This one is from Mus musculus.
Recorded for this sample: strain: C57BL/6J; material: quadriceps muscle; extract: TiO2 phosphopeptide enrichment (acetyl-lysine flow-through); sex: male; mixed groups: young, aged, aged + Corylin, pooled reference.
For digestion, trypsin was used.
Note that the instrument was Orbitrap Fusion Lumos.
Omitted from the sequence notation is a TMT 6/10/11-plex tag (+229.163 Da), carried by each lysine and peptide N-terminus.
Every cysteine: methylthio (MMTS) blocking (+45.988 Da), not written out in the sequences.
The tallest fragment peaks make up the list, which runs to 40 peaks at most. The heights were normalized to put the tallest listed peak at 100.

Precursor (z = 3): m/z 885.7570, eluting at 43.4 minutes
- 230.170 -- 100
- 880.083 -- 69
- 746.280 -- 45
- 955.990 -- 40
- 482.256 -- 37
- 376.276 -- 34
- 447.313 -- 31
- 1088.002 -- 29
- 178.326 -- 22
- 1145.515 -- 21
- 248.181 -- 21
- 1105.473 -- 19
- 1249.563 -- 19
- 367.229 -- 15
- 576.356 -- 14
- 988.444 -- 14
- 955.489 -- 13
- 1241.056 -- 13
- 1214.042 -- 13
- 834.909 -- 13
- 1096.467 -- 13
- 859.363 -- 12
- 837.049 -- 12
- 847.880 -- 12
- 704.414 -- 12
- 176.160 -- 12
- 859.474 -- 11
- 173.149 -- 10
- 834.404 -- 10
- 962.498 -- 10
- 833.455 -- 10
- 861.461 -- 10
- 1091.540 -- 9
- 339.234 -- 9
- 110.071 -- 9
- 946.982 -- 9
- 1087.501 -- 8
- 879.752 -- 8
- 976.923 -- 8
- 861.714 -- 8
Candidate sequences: no reliable match
Precursor neutral mass: 2654.249 Da